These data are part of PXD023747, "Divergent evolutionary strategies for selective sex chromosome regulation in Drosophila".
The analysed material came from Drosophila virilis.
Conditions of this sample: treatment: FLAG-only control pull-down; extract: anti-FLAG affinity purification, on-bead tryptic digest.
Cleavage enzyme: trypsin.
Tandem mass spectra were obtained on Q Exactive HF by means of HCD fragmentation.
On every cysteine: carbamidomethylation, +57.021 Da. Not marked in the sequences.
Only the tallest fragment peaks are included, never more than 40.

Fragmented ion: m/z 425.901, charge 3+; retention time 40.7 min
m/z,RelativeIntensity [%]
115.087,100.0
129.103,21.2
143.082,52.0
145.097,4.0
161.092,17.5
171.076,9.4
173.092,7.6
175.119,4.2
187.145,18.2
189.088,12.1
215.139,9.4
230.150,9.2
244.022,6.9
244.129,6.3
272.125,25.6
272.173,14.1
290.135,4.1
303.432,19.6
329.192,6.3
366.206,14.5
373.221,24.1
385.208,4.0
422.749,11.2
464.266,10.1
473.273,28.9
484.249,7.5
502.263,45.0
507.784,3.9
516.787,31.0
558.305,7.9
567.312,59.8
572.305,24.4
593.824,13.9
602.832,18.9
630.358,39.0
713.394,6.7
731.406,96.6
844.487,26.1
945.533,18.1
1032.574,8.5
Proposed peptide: AATSTITKETPR
ID confidence: almost certain
Could also be: none in contention
Modifications: none | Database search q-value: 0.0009 | Measured neutral mass: 1274.681 Da | Stretches of unproven order: none
Peak annotations:
m/z 175.119: y1
m/z 272.173: y2
m/z 373.221: y3
m/z 502.263: y4
m/z 630.358: y5
m/z 731.406: y6
m/z 366.206: y6²⁺
m/z 844.487: y7
m/z 422.749: y7²⁺
m/z 945.533: y8
m/z 473.273: y8²⁺
m/z 1032.574: y9
m/z 516.787: y9²⁺
m/z 567.312: y10²⁺
m/z 602.832: y11²⁺
m/z 143.082: b2
m/z 244.129: b3
m/z 484.249: y4-H2O
m/z 713.394: y6-H2O
m/z 464.266: y8-H2O²⁺
m/z 507.784: y9-H2O²⁺
m/z 558.305: y10-H2O²⁺
m/z 593.824: y11-H2O²⁺
m/z 115.087: a2
m/z 145.097: internal AT-CO
m/z 161.092: internal TS-CO
m/z 171.076: internal TS-H2O
m/z 173.092: internal AT
m/z 187.145: internal TI-CO
m/z 189.088: internal TS
m/z 215.139: internal TI
m/z 230.150: internal TK
m/z 272.125: internal TST-H2O
m/z 290.135: internal TST